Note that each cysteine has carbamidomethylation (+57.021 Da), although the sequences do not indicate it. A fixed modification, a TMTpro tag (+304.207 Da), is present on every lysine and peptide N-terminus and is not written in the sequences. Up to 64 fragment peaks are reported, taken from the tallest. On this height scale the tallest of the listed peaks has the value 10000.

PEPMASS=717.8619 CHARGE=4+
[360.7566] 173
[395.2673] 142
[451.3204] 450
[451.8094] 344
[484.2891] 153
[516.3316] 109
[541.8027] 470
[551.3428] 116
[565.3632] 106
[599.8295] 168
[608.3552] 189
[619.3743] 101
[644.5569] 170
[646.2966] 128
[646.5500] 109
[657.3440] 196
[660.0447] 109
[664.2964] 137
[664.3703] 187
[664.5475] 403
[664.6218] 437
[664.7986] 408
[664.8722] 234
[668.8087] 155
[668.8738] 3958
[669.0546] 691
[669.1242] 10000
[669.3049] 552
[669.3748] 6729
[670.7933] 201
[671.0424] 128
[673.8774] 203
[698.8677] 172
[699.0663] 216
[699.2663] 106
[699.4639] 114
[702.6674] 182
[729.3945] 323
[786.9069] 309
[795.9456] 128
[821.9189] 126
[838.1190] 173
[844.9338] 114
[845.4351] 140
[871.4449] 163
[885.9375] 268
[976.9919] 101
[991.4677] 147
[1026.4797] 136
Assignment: DKDDFIDDS[Phospho]EIS[Phospho]LRK
Posterior probability: 90%
Molecular formula: C100[13C]21H199N23[15N]6O45P2
Calculated monoisotopic mass: 2867.4177 Da
Error: +0.3 ppm
Matched intensity: 11%
Cleavages seen: 7 of 14
From protein: Transcription elongation factor SPT6, putative (PF3D7_1406200, Q8IM32)
Position in protein: 415-429
Stretches of unproven order: D1-D3, F5-D7, S9-I11, L13-R14
Ion assignments: y3^2 (360.7566); y4-H3PO4^2 (395.2673); y1 (451.3204); y5-H3PO4^2 (451.8094); b3^2 (484.2891); y6-H3PO4^2 (516.3316); b4^2 (541.8027); y7-H3PO4^2 (599.8295); y8-H3PO4^2 (657.3440); b7^2 (729.3945); b8^2 (786.9069); y11-H3PO4^2 (844.9338); y11-H3PO4^2 iso1 (845.4351); b10-H3PO4^2 (885.9375); b11^2 (991.4677)

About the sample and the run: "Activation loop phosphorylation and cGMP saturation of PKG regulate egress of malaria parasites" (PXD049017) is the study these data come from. Species sampled: Plasmodium falciparum 3D7. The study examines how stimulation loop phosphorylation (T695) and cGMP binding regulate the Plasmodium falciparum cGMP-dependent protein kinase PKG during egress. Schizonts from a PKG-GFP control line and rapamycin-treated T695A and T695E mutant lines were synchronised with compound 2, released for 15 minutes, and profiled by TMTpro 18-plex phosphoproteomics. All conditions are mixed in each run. Conditions of this sample: strain: 3D7; material: schizonts; treatment: compound 2 for 2 h then washout for 15 min; extract: phosphopeptides (SMOAC TiO2 and Fe-NTA), high pH reversed-phase fraction; tmt mix: PKG-GFP control, pkg T695A and pkg T695E lines (rapamycin treated), 3 biological x 2 technical replicates; fraction: 4. Digested with trypsin. How were the spectra acquired? On Orbitrap Eclipse, using CID.